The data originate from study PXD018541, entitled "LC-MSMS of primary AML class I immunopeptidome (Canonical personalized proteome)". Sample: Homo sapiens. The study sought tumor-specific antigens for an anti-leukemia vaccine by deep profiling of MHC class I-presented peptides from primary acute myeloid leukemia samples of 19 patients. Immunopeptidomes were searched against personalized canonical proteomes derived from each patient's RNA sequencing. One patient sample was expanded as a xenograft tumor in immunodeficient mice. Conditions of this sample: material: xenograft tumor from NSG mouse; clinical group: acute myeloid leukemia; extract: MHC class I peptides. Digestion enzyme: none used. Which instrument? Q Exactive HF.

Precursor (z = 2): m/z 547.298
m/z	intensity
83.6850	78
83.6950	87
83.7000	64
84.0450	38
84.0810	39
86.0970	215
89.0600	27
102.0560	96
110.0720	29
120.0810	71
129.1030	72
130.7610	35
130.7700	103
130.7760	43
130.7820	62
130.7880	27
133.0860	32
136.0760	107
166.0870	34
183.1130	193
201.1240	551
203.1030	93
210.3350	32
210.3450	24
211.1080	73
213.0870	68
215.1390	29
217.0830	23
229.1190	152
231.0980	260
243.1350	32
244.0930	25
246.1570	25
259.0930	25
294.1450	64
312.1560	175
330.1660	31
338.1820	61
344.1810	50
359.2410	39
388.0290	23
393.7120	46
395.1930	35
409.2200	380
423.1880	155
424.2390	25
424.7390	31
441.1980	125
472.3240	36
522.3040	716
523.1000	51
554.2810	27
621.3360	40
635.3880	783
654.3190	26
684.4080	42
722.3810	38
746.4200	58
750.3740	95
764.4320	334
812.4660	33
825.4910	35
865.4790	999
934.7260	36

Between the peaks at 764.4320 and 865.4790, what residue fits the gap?
Subtraction gives 101.0470, which matches the residue mass of threonine (T) (101.0477).

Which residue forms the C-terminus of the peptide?
Y, that is, tyrosine.

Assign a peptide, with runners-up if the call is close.
1) EVTELLARY [0.99]

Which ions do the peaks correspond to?
m/z 84.0450: imm E-H2O
m/z 86.0970: imm L/I
m/z 102.0560: a1
m/z 136.0760: imm Y
m/z 201.1240: a2
m/z 203.1030: internal TE-CO
m/z 211.1080: b2-H2O
m/z 213.0870: internal TE-H2O
m/z 215.1390: internal EL-CO
m/z 229.1190: b2
m/z 231.0980: internal TE
m/z 243.1350: internal EL
m/z 312.1560: b3-H2O
m/z 330.1660: b3
m/z 338.1820: y2
m/z 344.1810: internal TEL
m/z 409.2200: y3
m/z 424.2390: y7-H2O 2+
m/z 441.1980: b4-H2O
m/z 522.3040: y4
m/z 554.2810: b5-H2O
m/z 635.3880: y5
m/z 746.4200: y6-H2O
m/z 764.4320: y6
m/z 865.4790: y7

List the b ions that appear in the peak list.
b2 and b3.

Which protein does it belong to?
DNA-directed RNA polymerases I, II, and III subunit RPABC1 (POLR2E, P19388), residues 155 to 163.

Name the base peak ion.
The annotation at m/z 865.4790 is y7, which stands for the last 7 residues (TELLARY), charge 1+.

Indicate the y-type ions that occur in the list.
y2, y3, y4, y5, y6 and y7.